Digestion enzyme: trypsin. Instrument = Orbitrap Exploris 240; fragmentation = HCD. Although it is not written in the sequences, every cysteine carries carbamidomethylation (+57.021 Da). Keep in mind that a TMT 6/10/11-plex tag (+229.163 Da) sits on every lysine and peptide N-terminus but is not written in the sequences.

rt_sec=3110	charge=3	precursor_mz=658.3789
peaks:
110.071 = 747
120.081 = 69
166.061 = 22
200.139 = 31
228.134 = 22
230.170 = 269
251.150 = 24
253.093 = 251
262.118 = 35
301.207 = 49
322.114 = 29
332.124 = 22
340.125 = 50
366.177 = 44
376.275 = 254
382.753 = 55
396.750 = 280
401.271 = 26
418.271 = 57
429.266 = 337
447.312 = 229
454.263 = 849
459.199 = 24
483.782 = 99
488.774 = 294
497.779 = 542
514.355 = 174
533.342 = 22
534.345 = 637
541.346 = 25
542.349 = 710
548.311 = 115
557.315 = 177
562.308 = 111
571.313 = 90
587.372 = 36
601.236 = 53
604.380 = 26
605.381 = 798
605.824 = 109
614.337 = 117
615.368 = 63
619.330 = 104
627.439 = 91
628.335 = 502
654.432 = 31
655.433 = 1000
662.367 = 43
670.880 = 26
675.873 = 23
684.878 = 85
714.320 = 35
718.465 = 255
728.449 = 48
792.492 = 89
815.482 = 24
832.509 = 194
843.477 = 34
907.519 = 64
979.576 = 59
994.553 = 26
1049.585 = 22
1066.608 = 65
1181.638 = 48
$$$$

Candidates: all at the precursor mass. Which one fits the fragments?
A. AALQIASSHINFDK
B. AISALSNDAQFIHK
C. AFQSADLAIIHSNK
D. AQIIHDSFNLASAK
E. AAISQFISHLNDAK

D fits best. Matched b and y ions: 2 for A, 2 for B, 2 for C, 22 for D and 3 for E.

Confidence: near certain, 99%
Interpreted peaks: 655.43 -> b4, 454.26 -> b6++, 605.38 -> y4, 110.07 -> imm. H, 542.35 -> b3, 534.35 -> y3, 497.78 -> b7++, 628.34 -> b9++, 429.27 -> b2, 488.77 -> b7-H2O++, 396.75 -> b5++, 230.17 -> intact tag, 718.47 -> y5, 376.28 -> y1, 253.09 -> int HD, 447.31 -> y2, 832.51 -> y6, 514.36 -> a3, 562.31 -> b8-H2O++, 619.33 -> b9-H2O++, 627.44 -> a4, 571.31 -> b8++, 792.49 -> b5, 684.88 -> b10++, 120.08 -> imm. F, 1066.61 -> y8, 907.52 -> b6, 979.58 -> y7, 340.13 -> int HDS, 301.21 -> b1, 1181.64 -> y9, 366.18 -> int IHD, 587.37 -> y4-H2O, 262.12 -> int FN, 200.14 -> int NL-CO, 322.11 -> int HDS-H2O, 994.55 -> b7, 401.27 -> a2, 251.15 -> int IH, 815.48 -> y6-NH3, 675.87 -> b10-H2O++, 1049.59 -> y8-NH3, 228.13 -> int NL